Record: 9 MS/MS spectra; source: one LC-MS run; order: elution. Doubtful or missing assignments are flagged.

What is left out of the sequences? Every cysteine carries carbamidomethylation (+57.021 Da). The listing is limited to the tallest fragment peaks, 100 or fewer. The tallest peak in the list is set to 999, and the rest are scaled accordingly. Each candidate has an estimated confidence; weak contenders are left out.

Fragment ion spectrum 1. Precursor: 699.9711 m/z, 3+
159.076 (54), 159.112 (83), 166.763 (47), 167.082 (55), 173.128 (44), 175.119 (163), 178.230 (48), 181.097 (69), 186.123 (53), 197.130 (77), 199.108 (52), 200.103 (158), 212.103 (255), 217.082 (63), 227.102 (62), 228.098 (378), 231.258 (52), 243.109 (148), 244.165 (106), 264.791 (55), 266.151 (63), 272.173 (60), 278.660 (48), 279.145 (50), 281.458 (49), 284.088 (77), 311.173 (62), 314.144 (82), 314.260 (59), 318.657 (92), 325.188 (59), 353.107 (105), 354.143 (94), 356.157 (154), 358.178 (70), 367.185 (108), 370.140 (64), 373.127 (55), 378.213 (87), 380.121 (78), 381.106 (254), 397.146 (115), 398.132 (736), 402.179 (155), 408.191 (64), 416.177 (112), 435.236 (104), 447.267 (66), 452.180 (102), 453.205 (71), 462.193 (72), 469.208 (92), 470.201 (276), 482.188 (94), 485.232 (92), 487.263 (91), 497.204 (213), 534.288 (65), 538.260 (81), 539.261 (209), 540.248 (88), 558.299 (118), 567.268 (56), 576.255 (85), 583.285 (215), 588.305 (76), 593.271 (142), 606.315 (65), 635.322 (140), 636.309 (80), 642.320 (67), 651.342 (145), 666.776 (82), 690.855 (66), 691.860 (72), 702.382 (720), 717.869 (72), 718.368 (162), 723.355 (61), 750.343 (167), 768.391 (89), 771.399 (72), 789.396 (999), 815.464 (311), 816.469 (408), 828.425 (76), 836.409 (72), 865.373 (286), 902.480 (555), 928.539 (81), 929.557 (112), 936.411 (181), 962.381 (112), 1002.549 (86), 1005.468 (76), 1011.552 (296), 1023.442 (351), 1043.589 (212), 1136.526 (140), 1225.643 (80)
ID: PERSS(+79.97)PPMLSADDAEYPR
P(correct): 80%
Competing matches: PERS(+79.97)SPPMLSADDAEYPR - 15%
Annotation under the best match: y1 (175.119) | a2 (199.108) | b2 (227.102) | y2 (272.173) | b6-H3PO4++ (318.657) | b7-H3PO4++ (367.185) | b7++ (416.177) | y3 (435.236) | b4-NH3 (453.205) | b5-H3PO4 (539.261) | y5 (635.322) | b6-H3PO4 (636.309) | y6 (750.343) | y7 (865.373) | y8 (936.411) | b8 (962.381) | y9 (1023.442) | y10 (1136.526)

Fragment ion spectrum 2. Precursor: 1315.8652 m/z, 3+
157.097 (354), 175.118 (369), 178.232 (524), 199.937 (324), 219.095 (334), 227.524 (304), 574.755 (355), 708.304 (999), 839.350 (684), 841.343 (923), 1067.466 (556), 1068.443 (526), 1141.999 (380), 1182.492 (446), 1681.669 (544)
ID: S(+79.97)PPASAGSTEEPTGSGEAADASPEPSADEDDLMTCSNAR with an M+1 precursor
P(correct): 20%
Competing matches: SPPASAGSTEEPTGSGEAADAS(+79.97)PEPSADEDDLMTCSNAR with an M+1 precursor - 15%; SPPAS(+79.97)AGSTEEPTGSGEAADASPEPSADEDDLMTCSNAR with an M+1 precursor - 5%; SPPASAGS(+79.97)TEEPTGSGEAADASPEPSADEDDLMTCSNAR with an M+1 precursor - 5%
Annotation under the best match: y1 (175.118) | y6 (708.304) | y7 (839.350) | y15++ (841.343) | y9 (1067.466) | y10 (1182.492) | y15 (1681.669)

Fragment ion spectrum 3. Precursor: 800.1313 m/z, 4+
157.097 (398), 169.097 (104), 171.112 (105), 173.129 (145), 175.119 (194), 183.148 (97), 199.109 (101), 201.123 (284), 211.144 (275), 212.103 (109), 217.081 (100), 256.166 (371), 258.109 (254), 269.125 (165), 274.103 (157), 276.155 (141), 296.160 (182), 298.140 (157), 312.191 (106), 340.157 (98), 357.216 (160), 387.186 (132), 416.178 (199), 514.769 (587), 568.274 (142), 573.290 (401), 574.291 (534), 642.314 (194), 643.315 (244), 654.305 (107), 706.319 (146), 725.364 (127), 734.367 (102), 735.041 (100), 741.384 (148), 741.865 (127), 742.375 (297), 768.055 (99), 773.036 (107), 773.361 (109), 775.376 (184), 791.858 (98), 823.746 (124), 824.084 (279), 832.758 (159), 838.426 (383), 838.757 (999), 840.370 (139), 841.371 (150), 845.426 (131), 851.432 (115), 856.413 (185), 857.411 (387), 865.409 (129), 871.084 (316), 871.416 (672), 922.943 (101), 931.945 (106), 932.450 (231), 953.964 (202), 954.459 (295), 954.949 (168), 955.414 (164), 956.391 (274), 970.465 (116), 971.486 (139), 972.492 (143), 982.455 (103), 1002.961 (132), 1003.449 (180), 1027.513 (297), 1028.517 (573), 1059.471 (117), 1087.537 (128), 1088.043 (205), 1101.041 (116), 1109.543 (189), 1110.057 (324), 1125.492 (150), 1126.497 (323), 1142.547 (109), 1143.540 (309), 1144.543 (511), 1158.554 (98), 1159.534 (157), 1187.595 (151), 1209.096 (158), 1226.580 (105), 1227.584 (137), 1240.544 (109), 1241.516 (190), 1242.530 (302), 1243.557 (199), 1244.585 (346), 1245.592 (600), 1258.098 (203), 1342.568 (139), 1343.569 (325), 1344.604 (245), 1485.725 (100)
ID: GTQEVAPPTPLTPTSHTANTS(+79.97)PRPVSGMER with an M+1 precursor
P(correct): 60%
Competing matches: GTQEVAPPTPLTPTSHT(+79.97)ANTSPRPVSGMER with an M+1 precursor - 10%
Annotation under the best match: y1 (175.119) | b3-H2O (269.125) | b4 (416.178) | y9++ (514.769) | b6-H2O (568.274) | y7 (775.376) | y14++ (791.858) | y24+++ (871.084) | y24+++ isotope (871.416) | y18-H3PO4++ (953.964) | y18-H3PO4++ isotope (954.459) | y18++ (1002.961) | y21++ (1158.554)

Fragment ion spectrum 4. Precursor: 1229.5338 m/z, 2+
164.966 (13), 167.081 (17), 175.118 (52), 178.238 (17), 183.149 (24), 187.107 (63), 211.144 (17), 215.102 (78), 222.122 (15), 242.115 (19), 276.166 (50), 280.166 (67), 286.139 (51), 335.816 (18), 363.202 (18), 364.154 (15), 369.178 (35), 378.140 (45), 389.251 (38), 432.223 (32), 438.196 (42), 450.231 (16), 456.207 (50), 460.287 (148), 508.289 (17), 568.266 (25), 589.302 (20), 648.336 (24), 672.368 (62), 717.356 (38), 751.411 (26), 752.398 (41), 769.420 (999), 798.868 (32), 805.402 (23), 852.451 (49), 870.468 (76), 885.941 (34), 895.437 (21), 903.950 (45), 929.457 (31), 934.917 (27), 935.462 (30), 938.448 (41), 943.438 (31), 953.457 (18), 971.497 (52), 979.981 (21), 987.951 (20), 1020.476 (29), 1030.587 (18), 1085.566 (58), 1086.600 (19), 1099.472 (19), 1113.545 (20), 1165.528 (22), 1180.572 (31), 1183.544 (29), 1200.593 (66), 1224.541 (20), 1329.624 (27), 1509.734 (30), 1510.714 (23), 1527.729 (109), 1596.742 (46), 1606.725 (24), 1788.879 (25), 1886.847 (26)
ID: DVAT(+79.97)SPISPT(+79.97)EN(+0.98)NTTPPDALTR
P(correct): 85%
Annotation: y1 (175.118) | internal-PI-CO (183.149) | a2 (187.107) | internal-PI (211.144) | b2 (215.102) | y2 (276.166) | b3 (286.139) | b4-H3PO4 (369.178) | y3 (389.251) | b5-H3PO4 (456.207) | y4 (460.287) | y6 (672.368) | y7-H2O (751.411) | y7-NH3 (752.398) | y7 (769.420) | y15-H3PO4++ (798.868) | y8-H2O (852.451) | y8 (870.468) | y17-H3PO4++ (903.950) | y18-NH3++ (987.951) | y10 (1085.566) | y11-NH3 (1183.544) | y11 (1200.593) | y12 (1329.624) | y14-H3PO4 (1509.734) | y15-H3PO4 (1596.742) | y17-H2O (1886.847)

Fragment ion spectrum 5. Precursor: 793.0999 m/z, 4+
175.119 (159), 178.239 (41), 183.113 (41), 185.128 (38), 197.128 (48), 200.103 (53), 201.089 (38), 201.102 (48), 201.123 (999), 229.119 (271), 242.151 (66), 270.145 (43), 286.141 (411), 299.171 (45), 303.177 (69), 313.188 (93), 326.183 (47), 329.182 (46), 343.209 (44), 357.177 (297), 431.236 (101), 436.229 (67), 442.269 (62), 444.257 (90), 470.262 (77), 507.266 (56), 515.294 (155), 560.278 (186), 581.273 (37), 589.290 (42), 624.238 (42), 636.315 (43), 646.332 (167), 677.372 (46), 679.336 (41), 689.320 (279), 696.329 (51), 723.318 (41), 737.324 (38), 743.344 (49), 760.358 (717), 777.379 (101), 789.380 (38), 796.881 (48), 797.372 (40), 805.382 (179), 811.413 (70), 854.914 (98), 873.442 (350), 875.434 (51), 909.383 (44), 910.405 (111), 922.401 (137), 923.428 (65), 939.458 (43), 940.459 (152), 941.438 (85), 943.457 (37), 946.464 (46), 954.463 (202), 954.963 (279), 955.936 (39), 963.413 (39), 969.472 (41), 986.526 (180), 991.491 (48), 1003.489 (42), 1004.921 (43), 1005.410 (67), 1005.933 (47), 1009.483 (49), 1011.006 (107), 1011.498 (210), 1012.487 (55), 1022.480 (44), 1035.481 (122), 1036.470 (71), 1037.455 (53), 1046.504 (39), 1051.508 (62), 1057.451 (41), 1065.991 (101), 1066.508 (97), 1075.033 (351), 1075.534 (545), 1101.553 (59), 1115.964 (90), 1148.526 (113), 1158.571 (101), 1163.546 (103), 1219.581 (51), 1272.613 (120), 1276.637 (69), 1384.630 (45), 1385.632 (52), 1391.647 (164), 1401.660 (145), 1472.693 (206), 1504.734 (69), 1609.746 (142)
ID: DKAHHPLSGSPEENSSTATMAY(+79.97)MMATPAR with an M+1 precursor
P(correct): 80%
Annotation: y1 (175.119) | b5-H2O++ (286.141) | y3-NH3 (326.183) | y3 (343.209) | y4 (444.257) | y5 (515.294) | b5 (589.290) | y6 (646.332) | y7-NH3 (760.358) | y7 (777.379) | b18++ (923.428) | b9 (943.457) | b10-H2O (1012.487) | b21-H2O++ (1065.991) | b13 (1385.632)

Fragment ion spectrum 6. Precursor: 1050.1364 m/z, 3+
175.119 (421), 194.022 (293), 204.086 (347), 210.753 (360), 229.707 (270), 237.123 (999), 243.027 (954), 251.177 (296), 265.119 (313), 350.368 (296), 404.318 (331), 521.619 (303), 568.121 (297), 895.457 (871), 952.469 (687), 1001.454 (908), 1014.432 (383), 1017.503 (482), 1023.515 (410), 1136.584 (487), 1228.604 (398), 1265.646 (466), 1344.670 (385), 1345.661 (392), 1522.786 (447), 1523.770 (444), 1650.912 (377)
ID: TYYS(+79.97)PVYRS(+79.97)PNHGTVELQGSQTALYR with an M+1 precursor
P(correct): 55%
Competing matches: TYY(+79.97)S(+79.97)PVYRSPNHGTVELQGSQTALYR with an M+1 precursor - 10%; TYYS(+79.97)PVY(+79.97)RSPNHGTVELQGSQTALYR with an M+1 precursor - 10%; TYY(+79.97)SPVYRS(+79.97)PNHGTVELQGSQTALYR with an M+1 precursor - 5%
Annotation under the best match: y1 (175.119) | a2 (237.123) | b2 (265.119) | y8 (895.457) | y9 (1023.515) | y10 (1136.584) | y21++ (1228.604) | y11 (1265.646) | y14 (1522.786)

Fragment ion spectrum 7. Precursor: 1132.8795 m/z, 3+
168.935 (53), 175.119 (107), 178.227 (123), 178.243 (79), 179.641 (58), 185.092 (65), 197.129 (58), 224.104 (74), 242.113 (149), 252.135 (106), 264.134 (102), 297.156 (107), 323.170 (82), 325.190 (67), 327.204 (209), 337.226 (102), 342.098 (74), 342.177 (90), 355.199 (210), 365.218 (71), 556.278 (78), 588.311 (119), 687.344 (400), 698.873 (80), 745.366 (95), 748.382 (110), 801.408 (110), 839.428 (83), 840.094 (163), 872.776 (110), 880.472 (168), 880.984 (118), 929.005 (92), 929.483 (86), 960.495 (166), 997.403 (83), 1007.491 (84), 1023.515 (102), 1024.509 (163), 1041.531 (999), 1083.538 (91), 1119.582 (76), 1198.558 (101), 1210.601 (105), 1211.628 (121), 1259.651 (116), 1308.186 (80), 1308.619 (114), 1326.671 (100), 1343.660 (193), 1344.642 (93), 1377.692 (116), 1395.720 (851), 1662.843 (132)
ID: LNNLS(+79.97)PASHLASSS(+79.97)PPPGLPSGLPSGLPSGSPSR with an M+1 precursor
P(correct): 55%
Competing matches: LNNLS(+79.97)PASHLASS(+79.97)SPPPGLPSGLPSGLPSGSPSR with an M+1 precursor - 15%; LNNLS(+79.97)PASHLAS(+79.97)SSPPPGLPSGLPSGLPSGSPSR with an M+1 precursor - 10%; LNNLSPAS(+79.97)HLASSS(+79.97)PPPGLPSGLPSGLPSGSPSR with an M+1 precursor - 5%
Annotation under the best match: y1 (175.119) | internal-PS (185.092) | internal-PSG-H2O (224.104) | internal-PSG (242.113) | y5++ (252.135) | b3 (342.177) | internal-GLPS (355.199) | internal-PPGL (365.218) | y7 (687.344) | y9-H2O (839.428) | y19++ (880.472) | y20++ (929.005) | b9-NH3 (997.403) | y11-H2O (1023.515) | y11-NH3 (1024.509) | y11 (1041.531) | b11 (1198.558) | y13 (1211.628) | y15 (1395.720)

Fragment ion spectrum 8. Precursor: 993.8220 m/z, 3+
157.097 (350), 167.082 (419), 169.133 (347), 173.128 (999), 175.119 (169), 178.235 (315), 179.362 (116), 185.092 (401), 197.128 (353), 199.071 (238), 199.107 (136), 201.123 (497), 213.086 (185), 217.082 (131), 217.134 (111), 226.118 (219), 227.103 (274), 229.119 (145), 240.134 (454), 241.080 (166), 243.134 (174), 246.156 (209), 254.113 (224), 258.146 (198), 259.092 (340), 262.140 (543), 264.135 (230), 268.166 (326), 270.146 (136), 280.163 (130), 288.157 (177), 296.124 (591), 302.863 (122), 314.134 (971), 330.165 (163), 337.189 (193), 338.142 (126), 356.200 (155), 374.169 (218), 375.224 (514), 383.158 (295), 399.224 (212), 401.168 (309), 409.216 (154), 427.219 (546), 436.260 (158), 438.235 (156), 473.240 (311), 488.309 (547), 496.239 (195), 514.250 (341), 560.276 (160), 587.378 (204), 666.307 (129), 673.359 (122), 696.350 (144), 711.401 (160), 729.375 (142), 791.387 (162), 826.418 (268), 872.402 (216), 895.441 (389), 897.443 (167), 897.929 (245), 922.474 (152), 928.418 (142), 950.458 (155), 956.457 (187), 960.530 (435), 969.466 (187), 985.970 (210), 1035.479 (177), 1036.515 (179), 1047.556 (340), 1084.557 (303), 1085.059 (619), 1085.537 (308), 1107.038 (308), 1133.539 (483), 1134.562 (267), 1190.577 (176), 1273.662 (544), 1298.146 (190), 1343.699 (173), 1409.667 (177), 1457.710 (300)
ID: SLSPSELPVASVEKDS(+79.97)PESPFEVIIDK
P(correct): 95%
Annotation: a2 (173.128) | b2 (201.123) | internal-VAS-H2O (240.134) | internal-VAS (258.146) | y2 (262.140) | internal-PVA (268.166) | b3-H2O (270.146) | b3 (288.157) | internal-PSE-H2O (296.124) | internal-PSE (314.134) | internal-SEL (330.165) | internal-PFE (374.169) | y3 (375.224) | internal-SPSE (401.168) | internal-PSEL (427.219) | internal-PFEV (473.240) | y4 (488.309) | y5 (587.378) | b7-H2O (696.350) | y13-H3PO4++ (729.375) | y15-H2O++ (897.929) | y16++ (956.457) | y8 (960.530) | y18++ (1035.479) | y9 (1047.556) | y20-H3PO4++ (1084.557) | y20-H3PO4++ isotope (1085.059) | y20++ (1133.539) | y11 (1273.662) | y23++ (1298.146) | y13-H3PO4 (1457.710)

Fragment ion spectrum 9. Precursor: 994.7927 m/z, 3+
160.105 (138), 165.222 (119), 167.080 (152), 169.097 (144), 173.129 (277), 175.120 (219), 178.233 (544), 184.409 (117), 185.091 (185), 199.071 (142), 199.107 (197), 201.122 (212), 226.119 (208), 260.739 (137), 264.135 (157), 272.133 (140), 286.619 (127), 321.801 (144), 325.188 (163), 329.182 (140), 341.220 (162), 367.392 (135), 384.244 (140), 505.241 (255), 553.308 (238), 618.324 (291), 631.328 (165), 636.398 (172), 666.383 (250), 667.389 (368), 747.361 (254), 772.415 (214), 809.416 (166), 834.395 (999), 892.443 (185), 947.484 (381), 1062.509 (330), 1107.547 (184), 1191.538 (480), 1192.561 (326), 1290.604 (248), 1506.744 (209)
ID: QT(+79.97)LIN(+0.98)IPALNDSDSEVEDISEIESNR
P(correct): 40%
Competing matches: QTLINIPALNDS(+79.97)DSEVEDISEIESNR with an M+1 precursor - 25%; QTLINIPALNDSDS(+79.97)EVEDISEIESNR with an M+1 precursor - 20%
Annotation under the best match: internal-PA (169.097) | internal-IS-CO (173.129) | y1 (175.120) | internal-IS (201.122) | y2-NH3 (272.133) | b3-H3PO4 (325.188) | y4 (505.241) | b5-H3PO4 (553.308) | y5 (618.324) | b6-H3PO4 (666.383) | y6 (747.361) | y7 (834.395) | y8 (947.484) | y9 (1062.509) | y10 (1191.538) | y11 (1290.604)

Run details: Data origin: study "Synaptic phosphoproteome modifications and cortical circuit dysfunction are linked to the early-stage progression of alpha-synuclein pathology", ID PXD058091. This sample is of Mus musculus origin. Protease: trypsin. The fragmentation method was HCD, and the measurements were made on Orbitrap Fusion Lumos.